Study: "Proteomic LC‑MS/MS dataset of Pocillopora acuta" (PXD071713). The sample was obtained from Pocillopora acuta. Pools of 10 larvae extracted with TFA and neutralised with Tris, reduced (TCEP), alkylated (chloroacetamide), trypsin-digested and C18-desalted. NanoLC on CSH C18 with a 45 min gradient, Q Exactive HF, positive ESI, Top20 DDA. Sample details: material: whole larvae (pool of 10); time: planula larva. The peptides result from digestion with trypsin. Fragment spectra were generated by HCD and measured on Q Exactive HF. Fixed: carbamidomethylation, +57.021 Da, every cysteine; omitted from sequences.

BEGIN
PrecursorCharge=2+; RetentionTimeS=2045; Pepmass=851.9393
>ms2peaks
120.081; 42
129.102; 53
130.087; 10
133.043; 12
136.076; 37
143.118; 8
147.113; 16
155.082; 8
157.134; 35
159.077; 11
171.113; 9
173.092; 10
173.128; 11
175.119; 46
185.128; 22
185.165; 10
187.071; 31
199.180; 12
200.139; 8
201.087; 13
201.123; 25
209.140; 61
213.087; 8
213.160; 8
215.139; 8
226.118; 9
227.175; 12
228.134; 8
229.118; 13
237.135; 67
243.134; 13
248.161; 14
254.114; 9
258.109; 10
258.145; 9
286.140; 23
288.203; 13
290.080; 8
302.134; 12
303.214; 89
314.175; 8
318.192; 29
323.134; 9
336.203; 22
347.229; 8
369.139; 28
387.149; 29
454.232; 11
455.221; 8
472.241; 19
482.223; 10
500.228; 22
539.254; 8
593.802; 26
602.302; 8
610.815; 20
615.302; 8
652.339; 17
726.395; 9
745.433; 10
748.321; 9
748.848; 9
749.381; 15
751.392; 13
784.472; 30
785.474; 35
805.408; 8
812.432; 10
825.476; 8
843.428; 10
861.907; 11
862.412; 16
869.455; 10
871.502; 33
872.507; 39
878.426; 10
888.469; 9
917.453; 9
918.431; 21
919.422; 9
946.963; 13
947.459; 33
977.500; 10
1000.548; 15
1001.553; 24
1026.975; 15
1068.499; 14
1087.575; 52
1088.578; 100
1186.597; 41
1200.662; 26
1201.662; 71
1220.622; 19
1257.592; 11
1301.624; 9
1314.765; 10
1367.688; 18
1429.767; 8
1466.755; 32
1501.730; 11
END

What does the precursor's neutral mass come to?
1701.864 Da, from (m/z − 1.00728) × 2.

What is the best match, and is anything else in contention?
HVVFGSVVEGMDVVTK (confidence 0.90)

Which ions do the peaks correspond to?
120.08 [immonium F], 129.10 [y1-H2O], 130.09 [y1-NH3], 147.11 [y1], 209.14 [a2], 237.14 [b2], 248.16 [y2], 286.14 [int(VEG)], 318.19 [b3-H2O], 336.20 [b3], 347.23 [y3], 602.30 [y12-NH3++], 610.82 [y12++], 726.40 [b7], 749.38 [y7], 843.43 [parent-NH3++], 878.43 [y8], 977.50 [y9], 1220.62 [y12], 1257.59 [b12], 1367.69 [y13], 1466.76 [y14]